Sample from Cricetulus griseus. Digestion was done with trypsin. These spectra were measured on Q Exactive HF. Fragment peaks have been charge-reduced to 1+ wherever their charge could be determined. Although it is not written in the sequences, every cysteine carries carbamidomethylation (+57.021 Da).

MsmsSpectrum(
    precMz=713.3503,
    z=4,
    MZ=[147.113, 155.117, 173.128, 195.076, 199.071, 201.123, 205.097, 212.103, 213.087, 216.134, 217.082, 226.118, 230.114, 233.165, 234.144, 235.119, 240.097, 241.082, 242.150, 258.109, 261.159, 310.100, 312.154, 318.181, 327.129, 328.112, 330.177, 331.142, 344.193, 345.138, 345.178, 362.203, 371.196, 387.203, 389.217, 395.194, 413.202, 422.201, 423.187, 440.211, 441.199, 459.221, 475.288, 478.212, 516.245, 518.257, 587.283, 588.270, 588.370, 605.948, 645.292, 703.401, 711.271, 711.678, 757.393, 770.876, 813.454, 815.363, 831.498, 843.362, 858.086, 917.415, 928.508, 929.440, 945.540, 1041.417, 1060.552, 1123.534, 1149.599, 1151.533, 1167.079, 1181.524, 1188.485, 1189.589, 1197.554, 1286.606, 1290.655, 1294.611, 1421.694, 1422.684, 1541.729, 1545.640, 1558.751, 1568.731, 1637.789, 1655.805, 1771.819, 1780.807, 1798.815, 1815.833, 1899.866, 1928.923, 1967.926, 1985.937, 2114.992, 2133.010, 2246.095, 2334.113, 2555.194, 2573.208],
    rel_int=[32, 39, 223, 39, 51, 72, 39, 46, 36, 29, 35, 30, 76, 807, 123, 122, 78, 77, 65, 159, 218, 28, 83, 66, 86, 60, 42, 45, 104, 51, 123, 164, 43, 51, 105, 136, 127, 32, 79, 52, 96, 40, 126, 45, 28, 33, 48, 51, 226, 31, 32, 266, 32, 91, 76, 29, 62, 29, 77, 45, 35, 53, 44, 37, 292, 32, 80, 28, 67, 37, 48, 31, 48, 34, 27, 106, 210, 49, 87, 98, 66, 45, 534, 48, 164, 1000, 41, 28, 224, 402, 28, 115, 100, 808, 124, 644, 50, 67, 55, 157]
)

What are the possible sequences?
FIQESIFGICPHMTEDNKDLIQSK
Estimated confidence: 99%
Alternatives: none close

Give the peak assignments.
- 147.113: y1
- 173.128: internal-SI-CO
- 199.071: internal-ES-H2O
- 201.123: internal-SI
- 205.097: internal-FG
- 216.134: y2-H2O
- 217.082: internal-ES
- 230.114: internal-QE-CO
- 233.165: a2
- 234.144: y2
- 235.119: internal-PH
- 240.097: internal-QE-H2O
- 242.150: internal-IQ
- 258.109: internal-QE
- 261.159: b2
- 318.181: internal-IFG
- 327.129: internal-QES-H2O
- 331.142: internal-GIC
- 344.193: y3-H2O
- 345.138: internal-QES
- 345.178: y3-NH3
- 362.203: y3
- 389.217: b3
- 475.288: y4
- 478.212: internal-FGIC
- 518.257: b4
- 587.283: b5-H2O
- 588.270: b5-NH3
- 588.370: y5
- 605.948: y15^3
- 703.401: y6
- 711.271: internal-PHMTED
- 711.678: y18^3
- 770.876: y13-H2O^2
- 831.498: y7
- 928.508: y8-NH3
- 945.540: y8
- 1060.552: y9
- 1167.079: y20^2
- 1189.589: y10
- 1286.606: y22-H2O^2
- 1290.655: y11
- 1421.694: y12
- 1541.729: y13-NH3
- 1558.751: y13
- 1637.789: y14-H2O
- 1655.805: y14
- 1798.815: y15-NH3
- 1815.833: y15
- 1928.923: y16
- 1967.926: y17-H2O
- 1985.937: y17
- 2114.992: y18-H2O
- 2133.010: y18
- 2246.095: y19
- 2573.208: y22-NH3

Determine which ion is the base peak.
m/z 1655.805: y14, the last 14 residues (PHMTEDNKDLIQSK), charge 1+.

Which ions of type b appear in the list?
b2, b3 and b4.

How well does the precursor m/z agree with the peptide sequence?
The calculated value is m/z 713.3505, and the resulting error is -0.2 ppm.

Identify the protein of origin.
Protein disulfide-isomerase (Pdia3, Q91Z81), residues 235 to 258; number of other genes with the same peptide: 2.